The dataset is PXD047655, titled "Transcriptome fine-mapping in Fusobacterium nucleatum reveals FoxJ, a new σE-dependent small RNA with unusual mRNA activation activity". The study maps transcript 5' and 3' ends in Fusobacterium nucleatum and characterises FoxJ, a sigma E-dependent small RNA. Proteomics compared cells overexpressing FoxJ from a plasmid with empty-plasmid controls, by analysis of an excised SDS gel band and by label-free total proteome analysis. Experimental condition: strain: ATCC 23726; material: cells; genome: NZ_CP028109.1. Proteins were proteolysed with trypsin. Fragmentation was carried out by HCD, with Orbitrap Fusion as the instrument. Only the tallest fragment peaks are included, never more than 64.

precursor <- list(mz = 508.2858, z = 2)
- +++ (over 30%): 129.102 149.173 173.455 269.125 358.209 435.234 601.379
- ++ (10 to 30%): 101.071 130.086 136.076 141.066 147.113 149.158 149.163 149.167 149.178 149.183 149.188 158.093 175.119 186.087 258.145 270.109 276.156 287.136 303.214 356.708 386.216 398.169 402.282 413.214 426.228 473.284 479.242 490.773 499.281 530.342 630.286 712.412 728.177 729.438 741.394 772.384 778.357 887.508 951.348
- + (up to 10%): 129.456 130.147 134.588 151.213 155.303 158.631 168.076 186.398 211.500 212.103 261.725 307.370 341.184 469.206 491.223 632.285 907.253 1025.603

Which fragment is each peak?
147.113: y1 | 303.214: y2 | 402.282: y3 | 530.342: y4 | 601.379: y5 | 729.438: y6 | 887.508: y8 | 186.087: b2 | 287.136: b3 | 435.234: b8 2+ | 129.102: y1-H2O | 130.086: y1-NH3 | 712.412: y6-NH3 | 356.708: y6-NH3 2+ | 168.076: b2-H2O | 269.125: b3-H2O | 270.109: b3-NH3 | 398.169: b4-NH3 | 469.206: b5-NH3 | 426.228: b8-H2O 2+ | 101.071: a1 | 158.093: a2 | 499.281: precursor-H2O 2+

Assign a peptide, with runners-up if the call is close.
QGTQAQVRK
P(correct): 0.99